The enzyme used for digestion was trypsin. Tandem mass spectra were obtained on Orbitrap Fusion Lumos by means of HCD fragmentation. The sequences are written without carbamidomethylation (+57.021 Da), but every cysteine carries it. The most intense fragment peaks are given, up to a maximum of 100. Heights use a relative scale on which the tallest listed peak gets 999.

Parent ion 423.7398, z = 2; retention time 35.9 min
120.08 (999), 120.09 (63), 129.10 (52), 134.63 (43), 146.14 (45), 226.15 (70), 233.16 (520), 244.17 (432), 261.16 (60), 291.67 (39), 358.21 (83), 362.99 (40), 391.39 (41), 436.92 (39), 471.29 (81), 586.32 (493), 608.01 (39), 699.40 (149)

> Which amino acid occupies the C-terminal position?
Lysine, written K.

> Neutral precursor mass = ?
M = (m/z − 1.00728) × 2 = 845.465 Da.

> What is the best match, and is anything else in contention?
1. FIDLNPK: high, 95%

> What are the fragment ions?
120.08,imm F
129.10,y1-H2O
226.15,y2-H2O
233.16,a2
244.17,y2
261.16,b2
358.21,y3
471.29,y4
586.32,y5
699.40,y6